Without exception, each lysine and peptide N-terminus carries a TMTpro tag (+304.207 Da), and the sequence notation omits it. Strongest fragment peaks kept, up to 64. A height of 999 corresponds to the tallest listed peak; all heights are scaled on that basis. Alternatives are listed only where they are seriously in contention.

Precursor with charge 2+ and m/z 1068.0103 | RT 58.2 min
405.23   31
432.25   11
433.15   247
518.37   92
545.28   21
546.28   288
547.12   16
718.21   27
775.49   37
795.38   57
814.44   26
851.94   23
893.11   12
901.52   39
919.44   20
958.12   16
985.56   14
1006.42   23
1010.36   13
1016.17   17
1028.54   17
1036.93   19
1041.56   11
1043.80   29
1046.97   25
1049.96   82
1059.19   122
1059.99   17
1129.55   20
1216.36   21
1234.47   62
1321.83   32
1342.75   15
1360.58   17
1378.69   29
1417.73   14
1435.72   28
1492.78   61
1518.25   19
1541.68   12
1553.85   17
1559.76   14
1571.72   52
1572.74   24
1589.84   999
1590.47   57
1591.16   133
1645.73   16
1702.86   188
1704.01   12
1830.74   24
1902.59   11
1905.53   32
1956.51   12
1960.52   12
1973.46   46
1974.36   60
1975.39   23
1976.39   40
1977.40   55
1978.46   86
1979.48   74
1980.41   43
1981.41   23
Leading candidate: QIPGGGSGGGGSGSGGGGGGSGGGR, near certain
Mods: only the fixed ones
Elemental formula: C76[13C]7H136N30[15N]2O34
Precursor mass error: -0.6 ppm
Matched intensity: 64%
Bonds covered: 10 of 24
Protein's organism: Mus musculus
Observed mass: 2134.006 Da
Peaks accounted for: y23 (1589.84); b2 (546.28); y5 or b1 (433.15); y24 or b20 (1702.86); precursor-18(2+) (1059.19); a2 (518.37); y18 (1234.47); y22 (1492.78); y23(2+) (795.38); y11 (775.49); y19 (1321.83); a1 (405.23); y20 (1378.69); y21 (1435.72); b6 (814.44); y24(2+) (851.94); y14 (1006.42); y13 (919.44); b14-18 (1342.75)

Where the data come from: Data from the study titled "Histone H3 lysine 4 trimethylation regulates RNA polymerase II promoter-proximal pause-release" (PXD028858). The biological source of the sample is Mus musculus. Cell lysates immunoprecipitated with anti-RNAPII (8WG16) or IgG, on-bead trypsin/LysC digestion, TMTpro labelling, pooled, high-pH reversed-phase fractionation into 4 fractions plus unfractionated; nanoAcquity LC on Orbitrap Fusion Lumos. Conditions of this sample: strain: E14 embryonic stem cells, DPY30-mAID; material: cells; extract: immunoprecipitate; mixed conditions: vehicle (DMSO) 0 h and auxin 8 h; anti-RNA polymerase II and IgG control pull-downs. For digestion, trypsin was used. Mass spectrometer Orbitrap Fusion Lumos, fragmentation CID. Low-resolution MS/MS; allow 0.5 m/z on fragment masses.